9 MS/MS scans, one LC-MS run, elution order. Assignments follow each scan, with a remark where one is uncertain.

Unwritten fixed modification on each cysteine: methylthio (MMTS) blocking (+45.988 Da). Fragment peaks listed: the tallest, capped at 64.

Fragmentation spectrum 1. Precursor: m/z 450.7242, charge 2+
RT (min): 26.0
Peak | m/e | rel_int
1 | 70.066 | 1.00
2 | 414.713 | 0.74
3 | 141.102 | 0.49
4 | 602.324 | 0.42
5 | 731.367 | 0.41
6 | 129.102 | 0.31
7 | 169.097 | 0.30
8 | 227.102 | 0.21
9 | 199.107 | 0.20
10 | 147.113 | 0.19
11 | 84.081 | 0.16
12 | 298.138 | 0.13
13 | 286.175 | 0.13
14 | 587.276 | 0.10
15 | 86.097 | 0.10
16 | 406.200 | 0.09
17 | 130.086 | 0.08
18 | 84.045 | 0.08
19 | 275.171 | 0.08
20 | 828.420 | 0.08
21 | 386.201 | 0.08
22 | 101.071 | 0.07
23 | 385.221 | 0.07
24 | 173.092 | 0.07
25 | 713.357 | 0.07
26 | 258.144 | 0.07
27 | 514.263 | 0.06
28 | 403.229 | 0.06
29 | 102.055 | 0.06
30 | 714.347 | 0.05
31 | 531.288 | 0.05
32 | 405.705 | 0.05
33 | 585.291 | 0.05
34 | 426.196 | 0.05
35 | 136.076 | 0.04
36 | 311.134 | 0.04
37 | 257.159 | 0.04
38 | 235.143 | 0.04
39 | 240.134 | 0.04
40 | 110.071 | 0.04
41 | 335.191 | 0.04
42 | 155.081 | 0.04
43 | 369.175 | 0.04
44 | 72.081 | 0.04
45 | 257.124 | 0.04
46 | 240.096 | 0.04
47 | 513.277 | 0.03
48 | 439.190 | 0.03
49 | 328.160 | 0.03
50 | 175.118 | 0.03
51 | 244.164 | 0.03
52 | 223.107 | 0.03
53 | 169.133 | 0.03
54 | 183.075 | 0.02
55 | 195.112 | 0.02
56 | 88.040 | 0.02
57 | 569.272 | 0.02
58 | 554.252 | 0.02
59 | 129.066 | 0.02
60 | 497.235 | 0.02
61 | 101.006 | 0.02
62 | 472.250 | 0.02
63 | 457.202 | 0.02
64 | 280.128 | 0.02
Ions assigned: no ion series assigned
Best hit: none found
Neutral mass: 899.434 Da

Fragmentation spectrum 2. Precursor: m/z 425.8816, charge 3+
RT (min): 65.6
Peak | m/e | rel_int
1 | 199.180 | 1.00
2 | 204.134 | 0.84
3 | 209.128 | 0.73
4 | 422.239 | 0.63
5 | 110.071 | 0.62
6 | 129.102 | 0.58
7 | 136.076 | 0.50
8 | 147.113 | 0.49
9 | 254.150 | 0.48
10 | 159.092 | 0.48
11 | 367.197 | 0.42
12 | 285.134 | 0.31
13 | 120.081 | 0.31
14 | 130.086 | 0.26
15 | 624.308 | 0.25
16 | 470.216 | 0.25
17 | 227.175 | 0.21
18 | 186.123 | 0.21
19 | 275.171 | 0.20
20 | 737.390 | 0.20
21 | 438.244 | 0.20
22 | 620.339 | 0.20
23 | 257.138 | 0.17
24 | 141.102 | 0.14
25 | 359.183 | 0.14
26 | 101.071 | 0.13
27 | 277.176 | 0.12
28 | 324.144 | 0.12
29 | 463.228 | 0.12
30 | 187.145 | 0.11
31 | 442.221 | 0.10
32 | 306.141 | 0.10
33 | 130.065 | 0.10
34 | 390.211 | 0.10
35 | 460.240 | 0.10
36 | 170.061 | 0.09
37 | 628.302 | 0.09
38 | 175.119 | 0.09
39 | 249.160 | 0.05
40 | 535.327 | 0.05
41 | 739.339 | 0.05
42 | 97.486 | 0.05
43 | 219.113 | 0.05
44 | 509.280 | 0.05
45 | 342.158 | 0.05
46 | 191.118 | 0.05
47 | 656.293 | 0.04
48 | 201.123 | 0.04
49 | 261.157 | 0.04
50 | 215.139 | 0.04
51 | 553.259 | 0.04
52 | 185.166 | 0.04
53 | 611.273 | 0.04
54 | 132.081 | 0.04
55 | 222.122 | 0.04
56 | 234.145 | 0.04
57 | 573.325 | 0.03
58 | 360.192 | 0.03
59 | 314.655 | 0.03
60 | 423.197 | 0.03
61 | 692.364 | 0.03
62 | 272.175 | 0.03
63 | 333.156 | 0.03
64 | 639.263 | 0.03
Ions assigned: no ion series assigned
Best hit: no reliable match
Neutral mass: 1274.623 Da

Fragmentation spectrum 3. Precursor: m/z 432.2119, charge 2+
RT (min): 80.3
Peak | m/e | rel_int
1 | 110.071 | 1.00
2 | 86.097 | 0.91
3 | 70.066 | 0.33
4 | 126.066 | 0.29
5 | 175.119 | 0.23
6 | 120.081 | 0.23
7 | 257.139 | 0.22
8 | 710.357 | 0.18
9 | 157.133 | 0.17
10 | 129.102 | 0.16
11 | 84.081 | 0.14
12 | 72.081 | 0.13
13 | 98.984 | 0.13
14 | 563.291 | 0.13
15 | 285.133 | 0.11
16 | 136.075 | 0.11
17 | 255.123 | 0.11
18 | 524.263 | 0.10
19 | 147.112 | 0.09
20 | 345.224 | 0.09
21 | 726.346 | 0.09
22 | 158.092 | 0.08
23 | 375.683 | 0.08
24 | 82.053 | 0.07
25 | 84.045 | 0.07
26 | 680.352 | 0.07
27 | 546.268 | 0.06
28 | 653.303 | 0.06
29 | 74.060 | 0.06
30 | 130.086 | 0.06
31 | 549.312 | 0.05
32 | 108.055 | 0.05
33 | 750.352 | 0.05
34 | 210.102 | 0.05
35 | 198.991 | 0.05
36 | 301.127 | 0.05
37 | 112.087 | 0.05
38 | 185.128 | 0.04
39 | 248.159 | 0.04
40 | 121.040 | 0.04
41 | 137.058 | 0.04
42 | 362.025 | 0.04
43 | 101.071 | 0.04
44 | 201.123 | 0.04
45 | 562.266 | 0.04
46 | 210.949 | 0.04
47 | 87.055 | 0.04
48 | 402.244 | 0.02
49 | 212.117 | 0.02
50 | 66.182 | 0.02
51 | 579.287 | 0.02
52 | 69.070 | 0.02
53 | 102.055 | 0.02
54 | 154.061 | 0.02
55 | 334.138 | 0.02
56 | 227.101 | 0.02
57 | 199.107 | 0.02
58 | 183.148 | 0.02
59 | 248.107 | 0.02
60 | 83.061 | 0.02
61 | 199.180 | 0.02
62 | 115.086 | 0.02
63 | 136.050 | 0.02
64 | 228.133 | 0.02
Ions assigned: no ion series assigned
Best hit: unknown
Neutral mass: 862.409 Da

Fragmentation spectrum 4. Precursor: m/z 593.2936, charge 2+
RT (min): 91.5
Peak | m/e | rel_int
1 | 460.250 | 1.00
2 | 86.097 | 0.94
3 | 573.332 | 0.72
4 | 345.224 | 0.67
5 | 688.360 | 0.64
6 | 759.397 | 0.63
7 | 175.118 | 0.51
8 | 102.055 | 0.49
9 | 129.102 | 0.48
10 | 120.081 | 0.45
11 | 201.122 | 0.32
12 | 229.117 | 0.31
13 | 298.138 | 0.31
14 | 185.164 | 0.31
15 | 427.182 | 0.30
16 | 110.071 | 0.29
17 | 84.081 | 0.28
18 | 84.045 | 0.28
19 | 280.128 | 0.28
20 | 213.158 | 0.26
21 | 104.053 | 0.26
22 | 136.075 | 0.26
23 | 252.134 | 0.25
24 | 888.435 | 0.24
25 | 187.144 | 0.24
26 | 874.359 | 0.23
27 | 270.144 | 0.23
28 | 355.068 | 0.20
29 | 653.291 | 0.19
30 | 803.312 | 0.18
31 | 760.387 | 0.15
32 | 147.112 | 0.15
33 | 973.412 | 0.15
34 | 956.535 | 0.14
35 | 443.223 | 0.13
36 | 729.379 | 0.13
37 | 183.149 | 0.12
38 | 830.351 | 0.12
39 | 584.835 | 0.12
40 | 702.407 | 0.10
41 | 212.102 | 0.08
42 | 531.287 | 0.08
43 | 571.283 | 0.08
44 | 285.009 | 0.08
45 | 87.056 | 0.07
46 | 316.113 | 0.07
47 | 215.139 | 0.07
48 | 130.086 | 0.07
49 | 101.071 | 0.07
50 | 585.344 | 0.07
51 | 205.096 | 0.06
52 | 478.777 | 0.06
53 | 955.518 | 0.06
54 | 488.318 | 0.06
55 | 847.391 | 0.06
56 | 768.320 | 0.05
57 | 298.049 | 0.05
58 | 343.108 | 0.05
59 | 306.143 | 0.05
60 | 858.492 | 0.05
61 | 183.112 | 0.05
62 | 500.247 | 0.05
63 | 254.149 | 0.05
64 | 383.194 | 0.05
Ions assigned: no ion series assigned
Best hit: none found
Neutral mass: 1184.573 Da

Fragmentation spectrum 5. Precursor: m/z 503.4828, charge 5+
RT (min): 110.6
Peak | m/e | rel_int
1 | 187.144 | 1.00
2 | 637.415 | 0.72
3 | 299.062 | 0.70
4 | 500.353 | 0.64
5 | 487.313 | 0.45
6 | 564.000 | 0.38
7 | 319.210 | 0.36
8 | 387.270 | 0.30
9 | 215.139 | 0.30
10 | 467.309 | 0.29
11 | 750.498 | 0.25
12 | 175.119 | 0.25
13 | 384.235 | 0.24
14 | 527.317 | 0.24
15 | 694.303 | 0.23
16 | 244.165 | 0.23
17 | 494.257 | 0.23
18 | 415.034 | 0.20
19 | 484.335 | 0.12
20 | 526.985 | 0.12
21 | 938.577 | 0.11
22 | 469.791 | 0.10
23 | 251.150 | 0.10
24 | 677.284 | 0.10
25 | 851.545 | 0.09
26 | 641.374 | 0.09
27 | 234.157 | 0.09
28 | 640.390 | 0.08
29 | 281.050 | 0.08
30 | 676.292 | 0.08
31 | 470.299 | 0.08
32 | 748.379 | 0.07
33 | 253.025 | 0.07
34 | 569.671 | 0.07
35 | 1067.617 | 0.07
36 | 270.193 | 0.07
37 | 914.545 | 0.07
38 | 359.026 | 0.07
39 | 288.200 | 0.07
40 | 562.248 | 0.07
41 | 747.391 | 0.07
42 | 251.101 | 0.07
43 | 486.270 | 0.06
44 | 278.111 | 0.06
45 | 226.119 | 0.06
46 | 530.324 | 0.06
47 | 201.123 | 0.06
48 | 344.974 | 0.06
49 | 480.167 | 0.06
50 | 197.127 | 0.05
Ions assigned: no ion series assigned
Best hit: no confident match
Neutral mass: 2512.378 Da

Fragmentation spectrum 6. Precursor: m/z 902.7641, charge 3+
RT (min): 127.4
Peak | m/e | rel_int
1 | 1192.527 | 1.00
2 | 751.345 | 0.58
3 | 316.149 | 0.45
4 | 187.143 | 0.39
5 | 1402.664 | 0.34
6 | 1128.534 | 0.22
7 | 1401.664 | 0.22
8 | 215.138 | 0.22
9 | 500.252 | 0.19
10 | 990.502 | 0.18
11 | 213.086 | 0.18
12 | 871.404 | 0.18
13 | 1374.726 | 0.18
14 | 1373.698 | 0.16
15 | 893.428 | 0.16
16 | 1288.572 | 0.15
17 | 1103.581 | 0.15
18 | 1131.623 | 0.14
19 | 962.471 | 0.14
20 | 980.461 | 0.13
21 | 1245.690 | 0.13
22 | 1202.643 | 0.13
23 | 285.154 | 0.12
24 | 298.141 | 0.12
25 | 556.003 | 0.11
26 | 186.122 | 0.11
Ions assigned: 893.43 y(7), 980.46 y(8) +S, 1192.53 y(10) +PD, 215.14 b(2) +IT, 1288.57 b(12), 1401.66 b(13) +L, 1128.53 y(10)-CH4SO, 187.14 a(2), 1402.66 b(13) M+1
Best hit: ITSQASSAEHEFLIPDSASWQM(ox)VR
Confidence in the match: 90%
Formula: C117H180N32O40S | Error: -1.9 ppm | Explained intensity: 47% | Neutral mass: 2705.270 Da

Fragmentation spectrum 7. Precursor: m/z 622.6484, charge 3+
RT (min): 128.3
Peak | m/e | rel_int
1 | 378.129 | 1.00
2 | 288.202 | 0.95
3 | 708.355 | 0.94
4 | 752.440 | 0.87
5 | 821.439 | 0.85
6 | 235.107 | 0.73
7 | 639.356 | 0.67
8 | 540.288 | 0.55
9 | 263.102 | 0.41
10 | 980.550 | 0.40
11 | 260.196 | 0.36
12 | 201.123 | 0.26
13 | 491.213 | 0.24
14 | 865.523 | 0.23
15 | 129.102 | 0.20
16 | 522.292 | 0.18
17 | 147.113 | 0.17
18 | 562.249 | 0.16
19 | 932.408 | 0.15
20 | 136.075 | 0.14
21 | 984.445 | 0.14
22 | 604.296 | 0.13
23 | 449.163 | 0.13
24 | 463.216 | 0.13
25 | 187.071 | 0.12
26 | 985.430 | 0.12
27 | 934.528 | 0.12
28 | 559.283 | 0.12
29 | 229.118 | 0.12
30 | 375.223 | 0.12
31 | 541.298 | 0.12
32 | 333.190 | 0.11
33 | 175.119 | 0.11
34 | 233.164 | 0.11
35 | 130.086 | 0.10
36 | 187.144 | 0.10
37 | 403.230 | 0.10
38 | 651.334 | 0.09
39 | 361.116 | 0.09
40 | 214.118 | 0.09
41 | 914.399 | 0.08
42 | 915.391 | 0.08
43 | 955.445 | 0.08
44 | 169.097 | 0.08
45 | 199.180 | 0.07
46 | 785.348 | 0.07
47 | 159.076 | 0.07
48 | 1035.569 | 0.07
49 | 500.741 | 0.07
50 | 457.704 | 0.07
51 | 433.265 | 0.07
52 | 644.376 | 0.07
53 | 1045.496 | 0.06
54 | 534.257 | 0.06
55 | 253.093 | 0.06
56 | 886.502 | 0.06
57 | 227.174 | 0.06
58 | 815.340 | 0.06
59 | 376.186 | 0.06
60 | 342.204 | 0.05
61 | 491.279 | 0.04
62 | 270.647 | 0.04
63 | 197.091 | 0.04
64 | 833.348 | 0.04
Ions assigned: no ion series assigned
Best hit: no confident match
Neutral mass: 1864.923 Da

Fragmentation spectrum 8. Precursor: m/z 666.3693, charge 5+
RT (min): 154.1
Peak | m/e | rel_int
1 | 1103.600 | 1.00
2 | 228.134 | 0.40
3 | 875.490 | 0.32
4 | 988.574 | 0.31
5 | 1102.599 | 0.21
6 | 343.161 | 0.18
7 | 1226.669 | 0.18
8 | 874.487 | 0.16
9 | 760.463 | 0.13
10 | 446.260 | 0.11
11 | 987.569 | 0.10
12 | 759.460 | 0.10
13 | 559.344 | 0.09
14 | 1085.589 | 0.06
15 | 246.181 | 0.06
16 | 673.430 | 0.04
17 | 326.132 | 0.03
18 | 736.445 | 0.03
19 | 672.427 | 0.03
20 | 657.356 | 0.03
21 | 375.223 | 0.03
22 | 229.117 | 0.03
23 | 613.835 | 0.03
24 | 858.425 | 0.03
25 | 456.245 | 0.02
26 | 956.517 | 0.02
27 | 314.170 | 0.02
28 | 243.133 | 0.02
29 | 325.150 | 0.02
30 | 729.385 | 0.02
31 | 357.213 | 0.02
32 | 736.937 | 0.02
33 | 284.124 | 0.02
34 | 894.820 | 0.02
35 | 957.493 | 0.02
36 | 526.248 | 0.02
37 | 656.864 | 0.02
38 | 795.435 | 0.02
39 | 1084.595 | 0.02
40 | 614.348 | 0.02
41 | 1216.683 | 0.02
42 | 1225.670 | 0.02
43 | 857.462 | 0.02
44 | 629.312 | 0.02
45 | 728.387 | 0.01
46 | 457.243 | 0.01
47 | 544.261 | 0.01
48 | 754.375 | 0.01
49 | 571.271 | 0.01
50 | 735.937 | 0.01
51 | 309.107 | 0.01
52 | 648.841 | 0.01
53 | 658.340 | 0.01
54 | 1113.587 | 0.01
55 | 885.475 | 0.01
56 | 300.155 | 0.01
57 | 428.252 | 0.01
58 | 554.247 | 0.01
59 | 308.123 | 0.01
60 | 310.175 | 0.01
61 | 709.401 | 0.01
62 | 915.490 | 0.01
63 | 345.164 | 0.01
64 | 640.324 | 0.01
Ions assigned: no ion series assigned
Best hit: no reliable match
Neutral mass: 3326.810 Da
Some peaks fit a peptide that may have been co-isolated: NLDLDSIIAEVK, 2+, precursor 665.37. Ions: 228.13 b(2), 246.18 y(2), 343.16 b(3), 375.22 y(3), 446.26 y(4), 456.25 b(4), 559.34 y(5), 571.27 b(5), 672.43 y(6), 759.46 y(7), 874.49 y(8), 987.57 y(9), 1102.60 y(10)

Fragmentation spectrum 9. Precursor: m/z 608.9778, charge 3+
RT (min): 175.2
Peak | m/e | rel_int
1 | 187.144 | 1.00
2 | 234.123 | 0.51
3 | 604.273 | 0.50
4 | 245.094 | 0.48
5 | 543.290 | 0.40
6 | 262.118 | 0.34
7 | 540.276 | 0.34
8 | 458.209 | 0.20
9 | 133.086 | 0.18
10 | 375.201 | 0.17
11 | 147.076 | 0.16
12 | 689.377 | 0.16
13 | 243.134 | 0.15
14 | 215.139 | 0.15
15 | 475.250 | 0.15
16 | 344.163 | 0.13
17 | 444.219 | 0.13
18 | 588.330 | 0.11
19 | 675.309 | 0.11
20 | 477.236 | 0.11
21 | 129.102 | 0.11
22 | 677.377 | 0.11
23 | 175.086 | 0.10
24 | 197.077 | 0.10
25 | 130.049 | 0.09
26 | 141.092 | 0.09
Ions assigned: 147.08 y(1) +Q, 604.27 y(5), 675.31 y(6) +A, 262.12 b(2) +NF, 375.20 b(3) +I, 130.05 y(1)-NH3, 540.28 y(5)-CH4SO, 245.09 b(2)-NH3, 444.22 b(4)-H2O, 543.29 b(5)-H2O, 234.12 a(2), 215.14 int(LE-CO), 243.13 int(LE), 344.16 int(PM(ox)V), 458.21 int(PM(ox)VN), 477.24 int(LESF)
Best hit: NFISVLESFLAPM(ox)VNQ
Confidence in the match: 90%
Formula: C83H129N19O25S | Error: -0.7 ppm | Explained intensity: 65% | Neutral mass: 1823.912 Da

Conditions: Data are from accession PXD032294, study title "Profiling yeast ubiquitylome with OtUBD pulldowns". Organism: Saccharomyces cerevisiae. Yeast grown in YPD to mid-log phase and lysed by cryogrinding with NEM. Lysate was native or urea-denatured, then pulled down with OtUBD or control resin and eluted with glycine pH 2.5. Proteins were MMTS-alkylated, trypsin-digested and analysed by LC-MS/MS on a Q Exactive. Sample details: material: whole cell lysate, affinity pulldown eluate; medium: YPD; time: mid-exponential phase. The peptides result from digestion with trypsin. The measurements were made on Q Exactive.